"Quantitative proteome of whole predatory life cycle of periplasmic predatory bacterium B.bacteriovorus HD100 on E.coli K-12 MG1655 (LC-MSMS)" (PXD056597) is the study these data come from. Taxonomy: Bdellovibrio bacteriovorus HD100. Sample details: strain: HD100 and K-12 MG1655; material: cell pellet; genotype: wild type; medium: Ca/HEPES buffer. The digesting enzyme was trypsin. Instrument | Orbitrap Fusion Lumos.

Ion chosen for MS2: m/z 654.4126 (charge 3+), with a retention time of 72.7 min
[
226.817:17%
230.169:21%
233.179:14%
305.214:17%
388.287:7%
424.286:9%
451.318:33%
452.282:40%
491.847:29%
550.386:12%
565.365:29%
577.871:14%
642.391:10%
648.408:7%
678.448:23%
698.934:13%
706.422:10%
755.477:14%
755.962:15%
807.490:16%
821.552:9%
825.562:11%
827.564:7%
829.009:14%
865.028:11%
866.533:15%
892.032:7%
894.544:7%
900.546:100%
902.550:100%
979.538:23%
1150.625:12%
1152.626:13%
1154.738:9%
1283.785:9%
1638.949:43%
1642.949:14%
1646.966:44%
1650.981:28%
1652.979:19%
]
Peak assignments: y1 +K(tmtpro) = 451.318 | y2 +V = 550.386 | y3(2+) +K(tmtpro) = 491.847 | y5 +GD = 1154.738 | y5(2+) = 577.871 | y6 +E = 1283.785 | y6(2+) = 642.391 | y7(2+) +L = 698.934 | y8(2+) +L = 755.477 | b1 +(tmtpro)-F = 452.282 | b2 +L = 565.365 | b3 +L = 678.448 | b4 +E = 807.490 | b6 +GD = 979.538 | b7(2+) +K(tmtpro) = 706.422 | b8(2+) +V = 755.962 | a1 = 424.286 | precursor-H2O(3+) = 648.408 | intact tag = 305.214
ID: (tmtpro)-FLLEGDK(tmtpro)VK(tmtpro), probability 99%
Formula: C73[13C]21H156N14[15N]6O23 | Precursor mass error: -1.0 ppm | Intensity explained: 39% | Cleavages seen: 7 of 8 | From protein: Translation initiation factor IF-3 (infC, Q6MMK9) | Position in protein: 85-93 | Organism: Bdellovibrio bacteriovorus | Stretches of unproven order: G5-D6